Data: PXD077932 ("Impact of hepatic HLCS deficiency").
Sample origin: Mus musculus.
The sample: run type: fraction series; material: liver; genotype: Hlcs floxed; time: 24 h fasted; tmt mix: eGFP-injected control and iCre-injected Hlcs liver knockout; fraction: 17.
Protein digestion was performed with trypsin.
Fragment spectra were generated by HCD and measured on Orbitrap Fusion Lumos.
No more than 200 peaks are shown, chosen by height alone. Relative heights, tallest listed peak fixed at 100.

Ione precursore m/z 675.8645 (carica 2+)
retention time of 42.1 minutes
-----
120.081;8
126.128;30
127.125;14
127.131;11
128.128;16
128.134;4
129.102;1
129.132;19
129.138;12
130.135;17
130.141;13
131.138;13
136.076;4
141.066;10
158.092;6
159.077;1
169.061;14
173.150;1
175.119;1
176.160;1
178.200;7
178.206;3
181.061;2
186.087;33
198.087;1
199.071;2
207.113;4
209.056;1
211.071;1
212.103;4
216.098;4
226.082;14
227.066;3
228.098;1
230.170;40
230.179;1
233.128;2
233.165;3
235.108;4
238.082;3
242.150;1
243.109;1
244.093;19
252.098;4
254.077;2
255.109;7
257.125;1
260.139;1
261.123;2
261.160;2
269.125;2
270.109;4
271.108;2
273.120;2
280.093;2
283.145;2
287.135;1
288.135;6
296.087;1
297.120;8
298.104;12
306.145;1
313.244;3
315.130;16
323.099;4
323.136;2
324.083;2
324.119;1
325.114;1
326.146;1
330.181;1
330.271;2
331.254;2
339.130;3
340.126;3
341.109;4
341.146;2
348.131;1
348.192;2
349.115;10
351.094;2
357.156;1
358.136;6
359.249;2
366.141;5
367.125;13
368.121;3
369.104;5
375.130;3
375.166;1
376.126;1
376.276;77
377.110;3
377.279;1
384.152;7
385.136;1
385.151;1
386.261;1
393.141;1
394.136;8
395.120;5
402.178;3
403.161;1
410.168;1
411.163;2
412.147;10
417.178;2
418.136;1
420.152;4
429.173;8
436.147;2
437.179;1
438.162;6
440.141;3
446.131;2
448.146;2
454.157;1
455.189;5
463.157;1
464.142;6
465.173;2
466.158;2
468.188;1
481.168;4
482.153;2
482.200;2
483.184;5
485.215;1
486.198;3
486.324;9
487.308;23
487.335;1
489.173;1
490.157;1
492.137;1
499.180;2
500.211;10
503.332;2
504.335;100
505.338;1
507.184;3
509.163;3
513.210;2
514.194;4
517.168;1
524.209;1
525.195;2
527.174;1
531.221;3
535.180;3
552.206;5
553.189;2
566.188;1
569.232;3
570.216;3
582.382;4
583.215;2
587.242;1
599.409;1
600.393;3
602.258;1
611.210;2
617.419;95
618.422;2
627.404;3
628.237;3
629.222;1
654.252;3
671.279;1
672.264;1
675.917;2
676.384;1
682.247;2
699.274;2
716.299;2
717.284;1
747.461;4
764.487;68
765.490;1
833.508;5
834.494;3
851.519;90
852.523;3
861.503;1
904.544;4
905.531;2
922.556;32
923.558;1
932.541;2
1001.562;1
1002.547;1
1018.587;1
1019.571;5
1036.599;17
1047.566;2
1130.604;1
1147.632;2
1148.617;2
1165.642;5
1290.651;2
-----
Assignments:
- 376.276: y1 +K(tmt)
- 504.335: y2 +Q
- 617.419: y3 +L
- 764.487: y4 +F
- 851.519: y5 +S
- 922.556: y6 +A
- 1036.599: y7 +N
- 1165.642: y8 +E
- 186.087: b2 +AN
- 315.130: b3 +E
- 429.173: b4 +N
- 500.211: b5 +A
- 587.242: b6 +S
- 359.249: y1-NH3
- 486.324: y2-H2O
- 487.308: y2-NH3
- 599.409: y3-H2O
- 600.393: y3-NH3
- 747.461: y4-NH3
- 833.508: y5-H2O
- 834.494: y5-NH3
- 904.544: y6-H2O
- 905.531: y6-NH3
- 1018.587: y7-H2O
- 1019.571: y7-NH3
- 1147.632: y8-H2O
- 1148.617: y8-NH3
- 169.061: b2-NH3
- 297.120: b3-H2O
- 298.104: b3-NH3
- 411.163: b4-H2O
- 412.147: b4-NH3
- 482.200: b5-H2O
- 483.184: b5-NH3
- 569.232: b6-H2O
- 570.216: b6-NH3
- 716.299: b7-H2O
- 717.284: b7-NH3
- 158.092: a2
- 287.135: a3
- 141.066: internal-AS-H2O
- 159.077: internal-AS
- 207.113: internal-SF-CO
- 216.098: internal-NE-CO
- 226.082: internal-NE-H2O
- 233.165: internal-FL-CO
- 235.108: internal-SF
- 242.150: internal-LQ
- 244.093: internal-NE
- 255.109: internal-NAS-H2O
- 261.160: internal-FL
- 273.120: internal-NAS
- 288.135: internal-ASF-H2O
- 306.145: internal-ASF
- 330.181: internal-SFL-H2O
- 340.126: internal-NEN-H2O
- 348.192: internal-SFL
- 358.136: internal-NEN
- 120.081: imm(F)
- 230.170: intact tag
- 126.128: reporter ion
- 127.125: reporter ion
- 127.131: reporter ion
- 128.128: reporter ion
- 128.134: reporter ion
- 129.132: reporter ion
- 129.138: reporter ion
- 130.135: reporter ion
- 130.141: reporter ion
- 131.138: reporter ion
- 377.279: y1 iso1
- 505.338: y2 iso1
- 618.422: y3 iso1
- 765.490: y4 iso1
- 852.523: y5 iso1
- 923.558: y6 iso1
Putative peptide: ANENASFLQK(tmt) (0.99)
Modified residues: a TMT 6/10/11-plex tag on K10; Elemental formula: C56[13C]4H96N15[15N]O19; Calculated monoisotopic mass: 1349.7142 Da; Mass error: +0.2 ppm; Source protein: CAP-Gly domain-containing linker protein 1 (Clip1, Q922J3); Protein positions: 921-930; Precursor neutral mass: 1349.714 Da; Residues whose order the peaks leave open: A1-N2